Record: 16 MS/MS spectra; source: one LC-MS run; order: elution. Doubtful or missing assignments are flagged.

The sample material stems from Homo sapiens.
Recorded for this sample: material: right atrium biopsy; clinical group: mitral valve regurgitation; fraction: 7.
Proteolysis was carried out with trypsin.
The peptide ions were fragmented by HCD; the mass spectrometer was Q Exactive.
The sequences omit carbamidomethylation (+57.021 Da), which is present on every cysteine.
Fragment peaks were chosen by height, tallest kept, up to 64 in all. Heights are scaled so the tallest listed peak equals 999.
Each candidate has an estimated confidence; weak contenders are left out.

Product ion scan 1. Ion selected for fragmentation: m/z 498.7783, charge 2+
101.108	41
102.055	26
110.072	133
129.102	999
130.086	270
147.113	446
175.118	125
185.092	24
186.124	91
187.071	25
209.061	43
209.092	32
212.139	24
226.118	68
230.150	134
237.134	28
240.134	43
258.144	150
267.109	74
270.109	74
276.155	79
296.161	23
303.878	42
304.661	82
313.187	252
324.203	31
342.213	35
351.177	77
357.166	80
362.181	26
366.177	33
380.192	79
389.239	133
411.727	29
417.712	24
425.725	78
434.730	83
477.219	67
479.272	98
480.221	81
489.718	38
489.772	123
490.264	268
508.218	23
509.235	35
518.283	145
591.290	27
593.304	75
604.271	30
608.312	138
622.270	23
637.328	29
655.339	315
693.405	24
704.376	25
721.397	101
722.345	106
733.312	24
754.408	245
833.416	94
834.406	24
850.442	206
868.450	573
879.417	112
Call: KNVHELEK, probability 99%
Marked peaks:
m/z 147.113: y1
m/z 276.155: y2
m/z 389.239: y3
m/z 518.283: y4
m/z 655.339: y5
m/z 754.408: y6
m/z 868.450: y7
m/z 434.730: y7(2+)
m/z 342.213: b3
m/z 479.272: b4
m/z 608.312: b5
m/z 304.661: b5(2+)
m/z 721.397: b6
m/z 850.442: b7
m/z 425.725: b7(2+)
m/z 129.102: y1-H2O
m/z 130.086: y1-NH3
m/z 258.144: y2-H2O
m/z 637.328: y5-H2O
m/z 226.118: b2-NH3
m/z 324.203: b3-H2O
m/z 591.290: b5-NH3
m/z 704.376: b6-NH3
m/z 833.416: b7-NH3
m/z 101.108: a1
m/z 693.405: a6
m/z 489.772: precursor-H2O(2+)
m/z 490.264: precursor-NH3(2+)
m/z 237.134: int. VH
m/z 267.109: int. HE
m/z 351.177: int. NVH
m/z 362.181: int. HEL-H2O
m/z 366.177: int. VHE
m/z 380.192: int. HEL
m/z 480.221: int. NVHE
m/z 509.235: int. HELE
m/z 102.055: E immonium
m/z 110.072: H immonium

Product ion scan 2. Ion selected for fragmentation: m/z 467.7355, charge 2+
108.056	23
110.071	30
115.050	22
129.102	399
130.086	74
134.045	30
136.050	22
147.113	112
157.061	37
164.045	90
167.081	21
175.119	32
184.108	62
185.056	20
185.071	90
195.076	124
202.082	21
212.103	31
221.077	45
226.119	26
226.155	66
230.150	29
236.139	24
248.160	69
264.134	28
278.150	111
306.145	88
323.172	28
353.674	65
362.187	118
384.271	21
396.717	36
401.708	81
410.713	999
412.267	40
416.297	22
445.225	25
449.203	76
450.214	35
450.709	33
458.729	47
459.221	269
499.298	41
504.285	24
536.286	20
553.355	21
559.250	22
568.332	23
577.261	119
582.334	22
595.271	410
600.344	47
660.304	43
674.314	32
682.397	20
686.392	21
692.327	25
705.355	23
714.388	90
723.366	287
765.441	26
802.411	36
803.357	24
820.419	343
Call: NPKEW[Dioxidation]TK, probability 90%
Marked peaks:
m/z 147.113: y1
m/z 248.160: y2
m/z 595.271: y4
m/z 723.366: y5
m/z 362.187: y5(2+)
m/z 820.419: y6
m/z 410.713: y6(2+)
m/z 212.103: b2
m/z 129.102: y1-H2O
m/z 130.086: y1-NH3
m/z 230.150: y2-H2O
m/z 449.203: y3-NH3
m/z 577.261: y4-H2O
m/z 705.355: y5-H2O
m/z 353.674: y5-NH3(2+)
m/z 802.411: y6-H2O
m/z 401.708: y6-H2O(2+)
m/z 195.076: b2-NH3
m/z 323.172: b3-NH3
m/z 226.119: b4-H2O(2+)
m/z 184.108: a2
m/z 458.729: precursor-H2O(2+)
m/z 459.221: precursor-NH3(2+)
m/z 226.155: int. PK
m/z 674.314: int. PKEW[Dioxidation]T

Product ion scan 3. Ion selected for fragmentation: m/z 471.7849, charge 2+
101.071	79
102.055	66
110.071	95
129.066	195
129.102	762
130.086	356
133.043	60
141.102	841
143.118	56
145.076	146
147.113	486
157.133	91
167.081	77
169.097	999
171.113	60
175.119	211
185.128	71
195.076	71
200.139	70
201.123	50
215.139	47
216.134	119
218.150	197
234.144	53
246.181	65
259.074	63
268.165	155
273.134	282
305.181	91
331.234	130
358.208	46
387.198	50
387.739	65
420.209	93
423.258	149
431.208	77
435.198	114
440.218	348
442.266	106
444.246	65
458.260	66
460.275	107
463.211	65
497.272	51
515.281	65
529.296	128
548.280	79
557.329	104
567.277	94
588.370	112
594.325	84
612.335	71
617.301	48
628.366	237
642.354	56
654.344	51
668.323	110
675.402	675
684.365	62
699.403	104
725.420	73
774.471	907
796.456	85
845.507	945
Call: PAVSKELAK, probability 99%
Marked peaks:
m/z 147.113: y1
m/z 218.150: y2
m/z 331.234: y3
m/z 460.275: y4
m/z 588.370: y5
m/z 675.402: y6
m/z 774.471: y7
m/z 387.739: y7(2+)
m/z 845.507: y8
m/z 423.258: y8(2+)
m/z 169.097: b2
m/z 268.165: b3
m/z 612.335: b6
m/z 725.420: b7
m/z 796.456: b8
m/z 129.102: y1-H2O
m/z 130.086: y1-NH3
m/z 200.139: y2-H2O
m/z 201.123: y2-NH3
m/z 442.266: y4-H2O
m/z 594.325: b6-H2O
m/z 141.102: a2
m/z 143.118: int. AV-CO
m/z 157.133: int. LA-CO
m/z 171.113: int. AV
m/z 185.128: int. LA
m/z 216.134: int. SK
m/z 444.246: int. VSKE
m/z 458.260: int. SKEL
m/z 102.055: E immonium

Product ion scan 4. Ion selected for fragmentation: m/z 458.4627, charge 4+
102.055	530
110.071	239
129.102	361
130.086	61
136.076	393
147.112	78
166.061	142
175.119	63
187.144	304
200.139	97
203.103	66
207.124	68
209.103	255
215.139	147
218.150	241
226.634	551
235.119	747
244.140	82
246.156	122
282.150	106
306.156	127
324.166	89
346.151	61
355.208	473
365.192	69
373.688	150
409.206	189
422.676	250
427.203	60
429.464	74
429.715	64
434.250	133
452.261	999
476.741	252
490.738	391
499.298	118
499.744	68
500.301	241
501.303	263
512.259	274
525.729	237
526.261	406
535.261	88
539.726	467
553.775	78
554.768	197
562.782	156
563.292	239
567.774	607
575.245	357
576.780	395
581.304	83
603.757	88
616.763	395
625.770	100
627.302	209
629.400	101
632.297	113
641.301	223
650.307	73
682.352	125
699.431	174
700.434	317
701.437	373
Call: RSS[Phospho]NYRAYATEPHAK, probability 75%; RS[Phospho]SNYRAYATEPHAK, probability 20%
The site of the modification is ambiguous.
Marked peaks (first sequence):
m/z 147.112: y1
m/z 218.150: y2
m/z 355.208: y3
m/z 452.261: y4
m/z 226.634: y4(2+)
m/z 581.304: y5
m/z 682.352: y6
m/z 306.156: y8(3+)
m/z 244.140: b2
m/z 422.676: b6(2+)
m/z 539.726: b8(2+)
m/z 575.245: b9(2+)
m/z 625.770: b10(2+)
m/z 129.102: y1-H2O
m/z 130.086: y1-NH3
m/z 200.139: y2-H2O
m/z 434.250: y4-H2O
m/z 563.292: y5-H2O
m/z 282.150: y5-H2O(2+)
m/z 427.203: b4-H3PO4
m/z 373.688: b6-H3PO4(2+)
m/z 409.206: b7-H3PO4(2+)
m/z 490.738: b8-H3PO4(2+)
m/z 526.261: b9-H3PO4(2+)
m/z 576.780: b10-H3PO4(2+)
m/z 616.763: b10-H2O(2+)
m/z 641.301: b11-H3PO4(2+)
m/z 207.124: int. PH-CO
m/z 209.103: int. HA
m/z 235.119: int. PH
m/z 102.055: E immonium
m/z 110.071: H immonium
m/z 136.076: Y immonium

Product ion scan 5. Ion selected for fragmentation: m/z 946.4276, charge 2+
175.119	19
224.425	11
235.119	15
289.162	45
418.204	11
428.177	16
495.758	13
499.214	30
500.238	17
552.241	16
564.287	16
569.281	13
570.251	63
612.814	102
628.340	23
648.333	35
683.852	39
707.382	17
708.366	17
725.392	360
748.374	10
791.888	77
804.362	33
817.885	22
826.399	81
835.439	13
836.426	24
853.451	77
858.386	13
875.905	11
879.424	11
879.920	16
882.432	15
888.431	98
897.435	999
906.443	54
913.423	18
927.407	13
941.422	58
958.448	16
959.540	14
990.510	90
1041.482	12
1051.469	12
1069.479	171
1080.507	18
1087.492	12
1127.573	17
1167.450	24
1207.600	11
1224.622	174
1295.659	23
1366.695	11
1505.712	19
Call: AAS[Phospho]SEAAPHHQPPLENR, probability 95%
Marked peaks:
m/z 175.119: y1
m/z 289.162: y2
m/z 418.204: y3
m/z 628.340: y5
m/z 725.392: y6
m/z 853.451: y7
m/z 990.510: y8
m/z 495.758: y8(2+)
m/z 1127.573: y9
m/z 564.287: y9(2+)
m/z 1224.622: y10
m/z 612.814: y10(2+)
m/z 1295.659: y11
m/z 648.333: y11(2+)
m/z 1366.695: y12
m/z 683.852: y12(2+)
m/z 748.374: y13(2+)
m/z 791.888: y14(2+)
m/z 1167.450: b11
m/z 707.382: y6-H2O
m/z 708.366: y6-NH3
m/z 835.439: y7-H2O
m/z 836.426: y7-NH3
m/z 1207.600: y10-NH3
m/z 826.399: y15-H3PO4(2+)
m/z 428.177: b5-H3PO4
m/z 499.214: b6-H3PO4
m/z 570.251: b7-H3PO4
m/z 804.362: b9-H3PO4
m/z 941.422: b10-H3PO4
m/z 1069.479: b11-H3PO4
m/z 1505.712: b15-H3PO4
m/z 897.435: precursor-H3PO4(2+)
m/z 235.119: int. PH
m/z 500.238: int. PHHQ

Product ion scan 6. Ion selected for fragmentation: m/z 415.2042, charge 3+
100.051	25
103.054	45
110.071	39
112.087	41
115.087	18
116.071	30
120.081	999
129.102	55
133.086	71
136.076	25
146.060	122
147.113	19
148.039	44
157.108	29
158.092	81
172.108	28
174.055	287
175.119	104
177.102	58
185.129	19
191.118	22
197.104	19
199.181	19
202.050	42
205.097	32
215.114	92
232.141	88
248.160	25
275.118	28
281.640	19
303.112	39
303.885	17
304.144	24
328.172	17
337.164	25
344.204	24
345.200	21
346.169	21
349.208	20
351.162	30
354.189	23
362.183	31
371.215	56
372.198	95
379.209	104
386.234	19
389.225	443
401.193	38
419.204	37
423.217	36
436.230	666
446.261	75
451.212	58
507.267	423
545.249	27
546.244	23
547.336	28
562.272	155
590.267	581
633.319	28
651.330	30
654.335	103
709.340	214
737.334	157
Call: RGGTW[Dioxidation]FAGFGR, probability 90%
Marked peaks:
m/z 175.119: y1
m/z 232.141: y2
m/z 379.209: y3
m/z 436.230: y4
m/z 507.267: y5
m/z 654.335: y6
m/z 372.198: b4
m/z 590.267: b5
m/z 737.334: b6
m/z 157.108: y1-H2O
m/z 158.092: y1-NH3
m/z 215.114: y2-NH3
m/z 362.183: y3-NH3
m/z 419.204: y4-NH3
m/z 197.104: b2-NH3
m/z 354.189: b4-H2O
m/z 344.204: a4
m/z 562.272: a5
m/z 709.340: a6
m/z 177.102: int. GF-CO
m/z 205.097: int. GF
m/z 112.087: R-NH3 immonium
m/z 120.081: F immonium

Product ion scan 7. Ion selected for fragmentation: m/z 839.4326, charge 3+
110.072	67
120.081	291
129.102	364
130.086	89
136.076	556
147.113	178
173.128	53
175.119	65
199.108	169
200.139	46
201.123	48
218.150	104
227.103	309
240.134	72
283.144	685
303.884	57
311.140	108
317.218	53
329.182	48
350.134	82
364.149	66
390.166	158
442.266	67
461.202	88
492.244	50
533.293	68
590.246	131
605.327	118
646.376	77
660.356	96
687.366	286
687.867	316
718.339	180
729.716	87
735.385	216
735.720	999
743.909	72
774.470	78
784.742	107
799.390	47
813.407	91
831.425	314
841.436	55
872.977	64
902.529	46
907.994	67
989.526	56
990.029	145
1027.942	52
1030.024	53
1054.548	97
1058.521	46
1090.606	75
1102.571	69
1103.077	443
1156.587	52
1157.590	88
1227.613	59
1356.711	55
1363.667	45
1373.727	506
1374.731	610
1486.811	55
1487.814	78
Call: YFPEYAEKIPGESTQKLSEVAK at M+2, probability 99%
Marked peaks:
m/z 147.113: y1
m/z 218.150: y2
m/z 317.218: y3
m/z 533.293: y5
m/z 646.376: y6
m/z 774.470: y7
m/z 902.529: y8
m/z 1090.606: y10
m/z 1373.727: y13
m/z 687.366: y13(2+)
m/z 1486.811: y14
m/z 743.909: y14(2+)
m/z 907.994: y17(2+)
m/z 989.526: y18(2+)
m/z 1102.571: y20(2+)
m/z 735.385: y20(3+)
m/z 311.140: b2
m/z 129.102: y1-H2O
m/z 130.086: y1-NH3
m/z 200.139: y2-H2O
m/z 201.123: y2-NH3
m/z 283.144: a2
m/z 329.182: int. AEK
m/z 364.149: int. EYA
m/z 390.166: int. PEY
m/z 442.266: int. AEKI
m/z 461.202: int. PEYA
m/z 492.244: int. YAEK
m/z 590.246: int. PEYAE
m/z 718.339: int. PEYAEK
m/z 120.081: F immonium
m/z 136.076: Y immonium
m/z 687.867: y13(2+) isotope
m/z 735.720: y20(3+) isotope
m/z 990.029: y18(2+) isotope
m/z 1103.077: y20(2+) isotope
m/z 1374.731: y13 isotope
m/z 1487.814: y14 isotope

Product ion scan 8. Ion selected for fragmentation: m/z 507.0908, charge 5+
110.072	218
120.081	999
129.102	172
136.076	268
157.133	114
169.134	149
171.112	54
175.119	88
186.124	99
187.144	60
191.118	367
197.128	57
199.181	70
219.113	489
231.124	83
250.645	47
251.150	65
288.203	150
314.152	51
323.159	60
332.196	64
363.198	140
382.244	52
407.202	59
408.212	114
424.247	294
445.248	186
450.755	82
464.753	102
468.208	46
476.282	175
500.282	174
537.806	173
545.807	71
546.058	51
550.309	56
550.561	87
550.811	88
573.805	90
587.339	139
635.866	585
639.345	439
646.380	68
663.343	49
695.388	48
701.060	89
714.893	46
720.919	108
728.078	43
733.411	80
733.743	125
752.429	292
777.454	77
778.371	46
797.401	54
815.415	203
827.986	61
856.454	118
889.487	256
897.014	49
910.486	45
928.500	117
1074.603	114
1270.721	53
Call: FALPTAHHTLGLPVGKHIYLSTR at M+2, probability 99%
Marked peaks:
m/z 175.119: y1
m/z 363.198: y3
m/z 476.282: y4
m/z 639.345: y5
m/z 752.429: y6
m/z 889.487: y7
m/z 445.248: y7(2+)
m/z 1074.603: y9
m/z 537.806: y9(2+)
m/z 587.339: y10(2+)
m/z 1270.721: y11
m/z 635.866: y11(2+)
m/z 424.247: y11(3+)
m/z 720.919: y13(2+)
m/z 777.454: y14(2+)
m/z 827.986: y15(2+)
m/z 701.060: y19(3+)
m/z 733.411: y20(3+)
m/z 219.113: b2
m/z 332.196: b3
m/z 573.805: b11(2+)
m/z 191.118: a2
m/z 169.134: int. PV-CO
m/z 171.112: int. LG
m/z 186.124: int. GK
m/z 197.128: int. PV
m/z 251.150: int. HI
m/z 382.244: int. PVGK
m/z 407.202: int. PTAH
m/z 110.072: H immonium
m/z 120.081: F immonium
m/z 136.076: Y immonium
m/z 733.743: y20(3+) isotope

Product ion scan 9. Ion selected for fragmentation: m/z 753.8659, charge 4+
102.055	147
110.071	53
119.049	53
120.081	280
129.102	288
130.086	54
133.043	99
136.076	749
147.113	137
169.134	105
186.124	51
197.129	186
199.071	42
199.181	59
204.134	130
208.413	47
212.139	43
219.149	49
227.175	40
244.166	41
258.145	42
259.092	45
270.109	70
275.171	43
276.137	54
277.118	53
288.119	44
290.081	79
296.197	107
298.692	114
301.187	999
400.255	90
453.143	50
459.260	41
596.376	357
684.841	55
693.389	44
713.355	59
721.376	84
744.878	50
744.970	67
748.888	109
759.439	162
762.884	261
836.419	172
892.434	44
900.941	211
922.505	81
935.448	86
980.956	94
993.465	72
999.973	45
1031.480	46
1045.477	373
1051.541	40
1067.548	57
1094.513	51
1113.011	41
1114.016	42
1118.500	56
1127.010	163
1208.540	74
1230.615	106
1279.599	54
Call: GTEEPVKVREAGDGVFECEYYPVVPGK at M+1, probability 99%
Marked peaks:
m/z 147.113: y1
m/z 204.134: y2
m/z 301.187: y3
m/z 400.255: y4
m/z 596.376: y6
m/z 298.692: y6(2+)
m/z 759.439: y7
m/z 922.505: y8
m/z 1051.541: y9
m/z 288.119: b3
m/z 684.841: b13(2+)
m/z 713.355: b14(2+)
m/z 762.884: b15(2+)
m/z 836.419: b16(2+)
m/z 900.941: b17(2+)
m/z 980.956: b18(2+)
m/z 1045.477: b19(2+)
m/z 1127.010: b20(2+)
m/z 1208.540: b21(2+)
m/z 129.102: y1-H2O
m/z 130.086: y1-NH3
m/z 186.124: y2-H2O
m/z 270.109: b3-H2O
m/z 892.434: b17-NH3(2+)
m/z 1118.500: b20-NH3(2+)
m/z 169.134: int. PV-CO
m/z 197.129: int. PV
m/z 259.092: int. EE
m/z 277.118: int. FE
m/z 290.081: int. EC
m/z 296.197: int. PVV
m/z 453.143: int. CEY
m/z 459.260: int. YPVV
m/z 102.055: E immonium
m/z 120.081: F immonium
m/z 133.043: C(cam) immonium
m/z 136.076: Y immonium

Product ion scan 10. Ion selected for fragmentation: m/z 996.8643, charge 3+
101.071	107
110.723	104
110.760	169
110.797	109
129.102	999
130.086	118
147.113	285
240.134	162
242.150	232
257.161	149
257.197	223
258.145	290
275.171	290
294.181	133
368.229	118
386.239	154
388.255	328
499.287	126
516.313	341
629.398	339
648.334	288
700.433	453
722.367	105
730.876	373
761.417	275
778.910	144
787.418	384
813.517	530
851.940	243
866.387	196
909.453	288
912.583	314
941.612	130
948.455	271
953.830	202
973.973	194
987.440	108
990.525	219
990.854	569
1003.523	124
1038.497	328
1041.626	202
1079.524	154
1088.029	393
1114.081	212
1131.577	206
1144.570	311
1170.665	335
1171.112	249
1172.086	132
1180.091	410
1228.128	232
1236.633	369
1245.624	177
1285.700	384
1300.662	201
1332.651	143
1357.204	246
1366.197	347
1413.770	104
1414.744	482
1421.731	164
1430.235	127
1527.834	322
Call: KEKFDLLLVDPNDM[Oxidation]CGFVIAHLLGVK at M+1, probability 65%; something else, probability 35%
Marked peaks:
m/z 147.113: y1
m/z 1114.081: y20(2+)
m/z 1228.128: y22(2+)
m/z 1430.235: y25(2+)
m/z 953.830: y25(3+)
m/z 258.145: b2
m/z 386.239: b3
m/z 648.334: b5
m/z 761.417: b6
m/z 129.102: y1-H2O
m/z 130.086: y1-NH3
m/z 1357.204: y24-NH3(2+)
m/z 1421.731: y25-NH3(2+)
m/z 240.134: b2-H2O
m/z 368.229: b3-H2O
m/z 990.525: precursor-H2O(3+)
m/z 990.854: precursor-NH3(3+)

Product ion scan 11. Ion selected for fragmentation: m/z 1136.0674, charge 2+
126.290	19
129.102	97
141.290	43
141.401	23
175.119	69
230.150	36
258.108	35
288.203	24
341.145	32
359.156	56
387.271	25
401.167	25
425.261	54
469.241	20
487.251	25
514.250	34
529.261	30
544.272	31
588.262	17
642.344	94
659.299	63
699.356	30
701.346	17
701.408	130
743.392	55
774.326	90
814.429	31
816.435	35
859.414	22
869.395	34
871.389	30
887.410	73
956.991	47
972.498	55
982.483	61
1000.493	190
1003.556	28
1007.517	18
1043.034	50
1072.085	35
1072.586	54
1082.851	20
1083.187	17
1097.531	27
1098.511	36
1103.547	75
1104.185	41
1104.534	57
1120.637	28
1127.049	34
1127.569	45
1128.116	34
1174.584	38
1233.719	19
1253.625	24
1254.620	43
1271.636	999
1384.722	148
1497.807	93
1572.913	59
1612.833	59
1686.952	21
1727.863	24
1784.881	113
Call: ADATKGDDLLPAGTEDYIHIR, probability 99%
Marked peaks:
m/z 175.119: y1
m/z 288.203: y2
m/z 425.261: y3
m/z 701.408: y5
m/z 816.435: y6
m/z 1103.547: y9
m/z 1174.584: y10
m/z 1271.636: y11
m/z 1384.722: y12
m/z 1497.807: y13
m/z 1612.833: y14
m/z 1727.863: y15
m/z 1784.881: y16
m/z 956.991: y17(2+)
m/z 1007.517: y18(2+)
m/z 1043.034: y19(2+)
m/z 258.108: b3
m/z 359.156: b4
m/z 487.251: b5
m/z 544.272: b6
m/z 659.299: b7
m/z 774.326: b8
m/z 887.410: b9
m/z 1000.493: b10
m/z 1253.625: y11-H2O
m/z 1254.620: y11-NH3
m/z 341.145: b4-H2O
m/z 469.241: b5-H2O
m/z 869.395: b9-H2O
m/z 982.483: b10-H2O
m/z 859.414: a9
m/z 972.498: a10
m/z 230.150: int. TK
m/z 401.167: int. GDDL

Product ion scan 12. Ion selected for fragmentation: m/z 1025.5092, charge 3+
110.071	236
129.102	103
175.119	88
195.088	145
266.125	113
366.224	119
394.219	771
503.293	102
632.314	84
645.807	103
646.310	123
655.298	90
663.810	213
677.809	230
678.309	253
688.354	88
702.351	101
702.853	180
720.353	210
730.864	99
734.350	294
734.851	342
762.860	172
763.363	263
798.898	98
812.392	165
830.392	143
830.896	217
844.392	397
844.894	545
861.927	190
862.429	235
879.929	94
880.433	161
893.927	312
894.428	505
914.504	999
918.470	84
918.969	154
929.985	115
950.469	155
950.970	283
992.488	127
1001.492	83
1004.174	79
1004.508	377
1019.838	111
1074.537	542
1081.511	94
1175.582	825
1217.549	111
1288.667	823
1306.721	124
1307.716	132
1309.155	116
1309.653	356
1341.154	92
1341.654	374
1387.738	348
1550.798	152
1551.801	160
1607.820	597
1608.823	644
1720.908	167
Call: KAGHPFM[Oxidation]W[Trp->Kynurenin]NQHLGYVLTCPSNLGTGLR, probability 35%; something else, probability 65%
Marked peaks:
m/z 175.119: y1
m/z 503.293: y5
m/z 914.504: y9
m/z 1074.537: y10
m/z 1175.582: y11
m/z 1288.667: y12
m/z 1387.738: y13
m/z 1550.798: y14
m/z 1607.820: y15
m/z 1720.908: y16
m/z 1341.154: y23(2+)
m/z 394.219: b4
m/z 1217.549: b10
m/z 677.809: b11(2+)
m/z 734.350: b12(2+)
m/z 762.860: b13(2+)
m/z 844.392: b14(2+)
m/z 893.927: b15(2+)
m/z 950.469: b16(2+)
m/z 1309.155: y23-CH4SO(2+)
m/z 992.488: b17-NH3(2+)
m/z 366.224: a4
m/z 1004.174: precursor-CH4SO(3+)
m/z 1019.838: precursor-NH3(3+)
m/z 195.088: int. GH
m/z 266.125: int. QH
m/z 110.071: H immonium
m/z 678.309: b11(2+) isotope
m/z 734.851: b12(2+) isotope
m/z 763.363: b13(2+) isotope
m/z 844.894: b14(2+) isotope
m/z 894.428: b15(2+) isotope
m/z 950.970: b16(2+) isotope
m/z 1551.801: y14 isotope
m/z 1608.823: y15 isotope

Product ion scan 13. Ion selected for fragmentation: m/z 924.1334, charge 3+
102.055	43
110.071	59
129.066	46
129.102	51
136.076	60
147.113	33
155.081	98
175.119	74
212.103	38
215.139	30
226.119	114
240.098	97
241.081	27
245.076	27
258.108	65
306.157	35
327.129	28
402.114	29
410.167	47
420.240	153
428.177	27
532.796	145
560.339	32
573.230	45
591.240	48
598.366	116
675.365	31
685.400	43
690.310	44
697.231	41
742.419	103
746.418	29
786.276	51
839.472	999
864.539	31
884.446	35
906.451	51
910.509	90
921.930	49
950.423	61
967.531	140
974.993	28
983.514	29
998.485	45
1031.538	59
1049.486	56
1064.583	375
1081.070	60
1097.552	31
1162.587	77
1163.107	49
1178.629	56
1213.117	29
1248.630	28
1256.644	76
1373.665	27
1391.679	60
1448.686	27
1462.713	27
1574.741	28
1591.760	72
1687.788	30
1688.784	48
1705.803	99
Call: EQSTYVLVRDAEAENPGAPGSPLNVR at M+1, probability 99%
Marked peaks:
m/z 175.119: y1
m/z 598.366: y5
m/z 685.400: y6
m/z 742.419: y7
m/z 839.472: y8
m/z 420.240: y8(2+)
m/z 910.509: y9
m/z 967.531: y10
m/z 1064.583: y11
m/z 532.796: y11(2+)
m/z 1178.629: y12
m/z 974.993: y19(2+)
m/z 1031.538: y20(2+)
m/z 1081.070: y21(2+)
m/z 1213.117: y23(2+)
m/z 1256.644: y24(2+)
m/z 258.108: b2
m/z 1391.679: b12
m/z 1462.713: b13
m/z 1591.760: b14
m/z 1705.803: b15
m/z 240.098: b2-H2O
m/z 241.081: b2-NH3
m/z 327.129: b3-H2O
m/z 428.177: b4-H2O
m/z 591.240: b5-H2O
m/z 690.310: b6-H2O
m/z 1373.665: b12-H2O
m/z 1574.741: b14-NH3
m/z 1687.788: b15-H2O
m/z 1688.784: b15-NH3
m/z 921.930: b17-NH3(2+)
m/z 102.055: a1
m/z 129.066: int. GA
m/z 155.081: int. PG
m/z 212.103: int. NP
m/z 226.119: int. PGA
m/z 136.076: Y immonium

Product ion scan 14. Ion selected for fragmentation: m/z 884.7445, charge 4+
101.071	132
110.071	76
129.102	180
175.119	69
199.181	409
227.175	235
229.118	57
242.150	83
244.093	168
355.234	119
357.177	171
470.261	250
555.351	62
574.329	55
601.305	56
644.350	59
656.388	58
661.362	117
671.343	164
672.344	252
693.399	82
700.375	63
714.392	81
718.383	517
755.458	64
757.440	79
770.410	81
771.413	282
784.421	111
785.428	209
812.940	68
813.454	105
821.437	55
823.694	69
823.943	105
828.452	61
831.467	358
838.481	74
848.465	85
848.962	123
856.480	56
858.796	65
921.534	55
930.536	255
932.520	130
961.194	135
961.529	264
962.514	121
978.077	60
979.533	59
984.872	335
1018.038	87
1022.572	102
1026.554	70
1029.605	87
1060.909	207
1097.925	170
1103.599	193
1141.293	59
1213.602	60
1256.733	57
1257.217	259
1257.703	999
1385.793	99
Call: ILQDIASGSHPFSQVLKEAKKPMVVLGSSALQR at M+1, probability 99%
Marked peaks:
m/z 175.119: y1
m/z 574.329: y5
m/z 661.362: y6
m/z 718.383: y7
m/z 831.467: y8
m/z 930.536: y9
m/z 1029.605: y10
m/z 1257.703: y12
m/z 1385.793: y13
m/z 693.399: y13(2+)
m/z 757.440: y14(2+)
m/z 921.534: y17(2+)
m/z 978.077: y18(2+)
m/z 1257.217: y23(2+)
m/z 838.481: y23(3+)
m/z 961.194: y27(3+)
m/z 984.872: y28(3+)
m/z 1022.572: y29(3+)
m/z 1060.909: y30(3+)
m/z 1103.599: y31(3+)
m/z 1141.293: y32(3+)
m/z 227.175: b2
m/z 355.234: b3
m/z 470.261: b4
m/z 700.375: y7-H2O
m/z 813.454: y8-H2O
m/z 199.181: a2
m/z 229.118: int. DI
m/z 242.150: int. LQ
m/z 244.093: int. QD
m/z 357.177: int. LQD
m/z 101.071: Q immonium
m/z 110.071: H immonium
m/z 961.529: y27(3+) isotope

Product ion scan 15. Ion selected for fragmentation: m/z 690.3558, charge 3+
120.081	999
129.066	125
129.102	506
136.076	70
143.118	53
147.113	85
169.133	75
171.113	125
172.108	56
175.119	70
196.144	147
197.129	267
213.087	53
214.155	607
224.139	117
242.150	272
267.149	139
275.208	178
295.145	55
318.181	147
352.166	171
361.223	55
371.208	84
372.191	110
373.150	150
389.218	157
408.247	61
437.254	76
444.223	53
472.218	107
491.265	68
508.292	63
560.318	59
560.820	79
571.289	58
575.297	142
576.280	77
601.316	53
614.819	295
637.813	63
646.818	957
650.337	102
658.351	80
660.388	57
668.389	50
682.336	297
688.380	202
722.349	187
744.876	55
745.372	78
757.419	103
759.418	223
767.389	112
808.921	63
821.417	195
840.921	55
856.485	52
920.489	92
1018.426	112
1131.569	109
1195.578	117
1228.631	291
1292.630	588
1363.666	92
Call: QIFFGLAPGW[Dioxidation]VVNM[Oxidation]ADKK, probability 85%; something else, probability 15%
Marked peaks:
m/z 147.113: y1
m/z 275.208: y2
m/z 722.349: y6
m/z 821.417: y7
m/z 920.489: y8
m/z 1195.578: y10
m/z 1292.630: y11
m/z 646.818: y11(2+)
m/z 1363.666: y12
m/z 682.336: y12(2+)
m/z 767.389: y14(2+)
m/z 840.921: y15(2+)
m/z 242.150: b2
m/z 389.218: b3
m/z 129.102: y1-H2O
m/z 658.351: y6-CH4SO
m/z 757.419: y7-CH4SO
m/z 856.485: y8-CH4SO
m/z 1228.631: y11-CH4SO
m/z 614.819: y11-CH4SO(2+)
m/z 637.813: y11-H2O(2+)
m/z 650.337: y12-CH4SO(2+)
m/z 808.921: y15-CH4SO(2+)
m/z 224.139: b2-H2O
m/z 371.208: b3-H2O
m/z 372.191: b3-NH3
m/z 575.297: b5-H2O
m/z 576.280: b5-NH3
m/z 688.380: b6-H2O
m/z 759.418: b7-H2O
m/z 1131.569: b10-H2O
m/z 214.155: a2
m/z 361.223: a3
m/z 143.118: int. GL-CO
m/z 171.113: int. GL
m/z 267.149: int. FF-CO
m/z 295.145: int. FF
m/z 318.181: int. FGL
m/z 352.166: int. FFG
m/z 373.150: int. PGW[Dioxidation]
m/z 472.218: int. PGW[Dioxidation]V
m/z 571.289: int. PGW[Dioxidation]VV
m/z 120.081: F immonium

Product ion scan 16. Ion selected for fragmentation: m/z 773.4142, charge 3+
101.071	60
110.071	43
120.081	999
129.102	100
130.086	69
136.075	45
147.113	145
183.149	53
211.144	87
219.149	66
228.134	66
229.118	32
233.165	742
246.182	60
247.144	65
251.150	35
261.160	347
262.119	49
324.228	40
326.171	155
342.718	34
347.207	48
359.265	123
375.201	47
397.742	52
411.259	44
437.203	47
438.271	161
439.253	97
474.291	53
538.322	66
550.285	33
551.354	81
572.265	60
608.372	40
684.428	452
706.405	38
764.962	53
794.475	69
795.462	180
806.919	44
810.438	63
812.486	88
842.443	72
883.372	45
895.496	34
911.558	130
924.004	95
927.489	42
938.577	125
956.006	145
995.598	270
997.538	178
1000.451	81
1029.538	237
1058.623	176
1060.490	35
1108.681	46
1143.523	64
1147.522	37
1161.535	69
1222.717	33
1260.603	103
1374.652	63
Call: no confident match